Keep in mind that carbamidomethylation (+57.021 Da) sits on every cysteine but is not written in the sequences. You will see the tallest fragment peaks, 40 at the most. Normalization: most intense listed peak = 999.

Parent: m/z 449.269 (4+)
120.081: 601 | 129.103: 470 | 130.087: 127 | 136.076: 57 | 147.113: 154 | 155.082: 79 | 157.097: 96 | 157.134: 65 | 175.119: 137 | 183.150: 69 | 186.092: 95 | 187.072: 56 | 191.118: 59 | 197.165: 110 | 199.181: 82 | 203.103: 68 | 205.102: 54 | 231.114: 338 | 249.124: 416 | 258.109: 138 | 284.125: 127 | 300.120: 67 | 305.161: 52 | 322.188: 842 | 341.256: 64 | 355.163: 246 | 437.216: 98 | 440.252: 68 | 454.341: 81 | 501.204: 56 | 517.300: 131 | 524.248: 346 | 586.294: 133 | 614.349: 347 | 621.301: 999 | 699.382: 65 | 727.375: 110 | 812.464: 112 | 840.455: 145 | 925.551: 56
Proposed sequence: KVIIIGDRDGIPGEAIK [90%]
Mods: none | Monoisotopic mass: 1793.0411 Da | Share of listed intensity explained: 19% | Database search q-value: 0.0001 | Protein match: Glycine/sarcosine/betaine reductase complex component A (HMPREF9195_02119, A0AA87TE92) | Protein positions: 7-23 | Order not shown by the fragments: K1-I3, I5-I11, G13-I16
Assignments: y(1)+ (147.113), y(5)+ (517.300), y(6)+ (614.349), b(3)+ (341.256), b(4)+ (454.341), y(1)-H2O+ (129.103), y(1)-NH3+ (130.087)

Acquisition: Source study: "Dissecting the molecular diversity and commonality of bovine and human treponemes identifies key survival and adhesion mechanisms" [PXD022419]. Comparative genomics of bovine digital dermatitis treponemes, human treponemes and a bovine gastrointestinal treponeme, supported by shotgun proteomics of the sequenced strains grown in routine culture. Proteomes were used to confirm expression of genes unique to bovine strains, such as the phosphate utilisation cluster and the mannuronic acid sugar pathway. Conditions of this sample: material: cell pellet. Proteolysis was carried out with trypsin. The measurements were made on Q Exactive.